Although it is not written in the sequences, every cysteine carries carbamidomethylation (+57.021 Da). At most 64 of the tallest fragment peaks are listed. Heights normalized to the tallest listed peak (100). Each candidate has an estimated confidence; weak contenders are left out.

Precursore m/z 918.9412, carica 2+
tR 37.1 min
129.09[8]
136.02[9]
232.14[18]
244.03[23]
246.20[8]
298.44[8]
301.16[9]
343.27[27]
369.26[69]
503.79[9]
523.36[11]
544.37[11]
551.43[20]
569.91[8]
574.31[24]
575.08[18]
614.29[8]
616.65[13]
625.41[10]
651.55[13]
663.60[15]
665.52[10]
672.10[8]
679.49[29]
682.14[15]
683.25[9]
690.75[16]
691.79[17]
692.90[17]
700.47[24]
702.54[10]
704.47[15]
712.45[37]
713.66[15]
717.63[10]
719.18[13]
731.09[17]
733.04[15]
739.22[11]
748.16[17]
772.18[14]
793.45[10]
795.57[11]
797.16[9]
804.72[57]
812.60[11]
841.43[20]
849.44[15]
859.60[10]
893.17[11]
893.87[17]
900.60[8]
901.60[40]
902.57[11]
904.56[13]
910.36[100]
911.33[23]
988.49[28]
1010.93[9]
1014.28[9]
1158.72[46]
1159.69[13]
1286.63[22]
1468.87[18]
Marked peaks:
m/z 910.36: parent-H2O^2+
m/z 369.26: y3
m/z 804.72: y15^2+
m/z 1158.72: y11
m/z 901.60: y8
m/z 712.45: y13^2+
m/z 679.49: b6
m/z 988.49: y9
m/z 343.27: b3
m/z 1286.63: y12
m/z 551.43: b5
m/z 1468.87: b14
m/z 232.14: y2
m/z 748.16: y14^2+
m/z 849.44: b8
m/z 1159.69: y11 isotope
m/z 651.55: a6
m/z 523.36: a5
m/z 902.57: y8 isotope
m/z 702.54: y6
Candidates:
- NDLAHQGLSAQFADHGR (0.99)
Modifications: none; Elemental formula: C77H117N27O26; Calculated mass: 1835.8663 Da; Precursor error: +0.8 ppm; Matched intensity: 51%; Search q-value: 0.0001; Observed mass: 1835.868 Da

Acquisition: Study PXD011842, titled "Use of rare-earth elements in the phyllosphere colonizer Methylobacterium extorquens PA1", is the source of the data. Source organism: Methylorubrum extorquens PA1. Experimental condition: strain: PA1; material: bacterial cells. Cleavage enzyme: trypsin. Acquisition details: instrument Orbitrap Fusion, fragmentation HCD. Fragment m/z values are accurate only to about 0.5.